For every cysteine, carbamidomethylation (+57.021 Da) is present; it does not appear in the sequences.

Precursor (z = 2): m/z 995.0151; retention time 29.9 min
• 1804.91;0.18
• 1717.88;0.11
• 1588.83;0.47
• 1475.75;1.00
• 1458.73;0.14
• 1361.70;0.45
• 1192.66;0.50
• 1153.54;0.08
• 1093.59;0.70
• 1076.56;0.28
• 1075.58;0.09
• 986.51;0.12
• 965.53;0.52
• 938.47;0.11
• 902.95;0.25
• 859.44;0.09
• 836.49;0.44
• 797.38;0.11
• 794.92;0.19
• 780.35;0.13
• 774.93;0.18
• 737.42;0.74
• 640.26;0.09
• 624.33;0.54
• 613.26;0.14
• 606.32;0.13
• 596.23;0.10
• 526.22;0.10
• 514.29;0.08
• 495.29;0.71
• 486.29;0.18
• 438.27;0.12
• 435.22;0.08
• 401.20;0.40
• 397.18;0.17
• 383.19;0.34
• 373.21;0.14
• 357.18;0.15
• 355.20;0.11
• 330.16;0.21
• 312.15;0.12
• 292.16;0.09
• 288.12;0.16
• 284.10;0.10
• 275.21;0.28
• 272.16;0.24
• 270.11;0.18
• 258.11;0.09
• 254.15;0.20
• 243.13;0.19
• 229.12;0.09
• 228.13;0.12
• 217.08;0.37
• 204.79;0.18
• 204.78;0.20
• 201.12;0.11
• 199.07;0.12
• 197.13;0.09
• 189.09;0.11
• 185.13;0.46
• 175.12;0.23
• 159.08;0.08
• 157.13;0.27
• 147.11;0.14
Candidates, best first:
- LSSELNH[Oxidation]VQEVLEGYKK (confidence 65%)
- LSESLNH[Oxidation]VQEVLEGYKK (confidence 5%)
Precursor neutral mass: 1988.016 Da
Ions assigned (best match): 147.11 y1; 201.12 b2; 275.21 y2; 312.15 int(SEL-H2O); 330.16 int(SEL); 357.18 int(ELN); 438.27 y3; 495.29 y4; 606.32 y5-H2O; 624.33 y5; 737.42 y6; 780.35 b7-NH3; 797.38 b7; 836.49 y7; 938.47 y16²⁺; 965.53 y8; 986.51 precursor-NH3²⁺; 1075.58 y9-H2O; 1076.56 y9-NH3; 1093.59 y9; 1153.54 b10; 1192.66 y10

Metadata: Sample species: Mus musculus. Recorded for this sample: genotype: wild type; treatment: anti-MCCA antibody pull-down. Enzyme used for proteolysis: trypsin. Fragmentation was carried out by HCD, with Q Exactive as the instrument.